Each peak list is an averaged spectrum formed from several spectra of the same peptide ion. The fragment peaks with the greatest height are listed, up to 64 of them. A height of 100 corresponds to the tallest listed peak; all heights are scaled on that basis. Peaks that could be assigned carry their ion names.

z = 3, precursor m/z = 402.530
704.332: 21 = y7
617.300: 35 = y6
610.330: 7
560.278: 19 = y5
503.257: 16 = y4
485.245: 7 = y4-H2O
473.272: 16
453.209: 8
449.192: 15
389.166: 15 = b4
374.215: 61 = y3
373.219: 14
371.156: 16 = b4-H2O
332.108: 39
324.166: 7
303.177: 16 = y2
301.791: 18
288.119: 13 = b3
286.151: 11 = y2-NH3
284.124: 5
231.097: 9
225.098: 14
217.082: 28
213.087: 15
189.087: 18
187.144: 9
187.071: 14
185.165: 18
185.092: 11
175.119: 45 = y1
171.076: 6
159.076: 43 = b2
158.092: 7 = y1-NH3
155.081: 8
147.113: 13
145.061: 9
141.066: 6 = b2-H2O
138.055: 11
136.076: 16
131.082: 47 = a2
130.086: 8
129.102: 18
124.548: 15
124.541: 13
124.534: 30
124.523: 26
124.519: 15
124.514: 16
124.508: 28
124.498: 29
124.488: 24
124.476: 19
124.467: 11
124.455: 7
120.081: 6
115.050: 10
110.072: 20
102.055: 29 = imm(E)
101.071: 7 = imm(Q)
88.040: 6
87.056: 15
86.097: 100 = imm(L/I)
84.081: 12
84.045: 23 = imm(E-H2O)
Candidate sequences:
#1 SAETLSGGEAQR (high)
Modifications: none
Matched intensity: 45%
Cleavages seen: 10 of 11
Protein match: UvrABC system protein A (uvrA, P0A698)
Position in protein: 483-494
Organism: Escherichia coli

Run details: Sample: Escherichia coli. Fragmentation | HCD.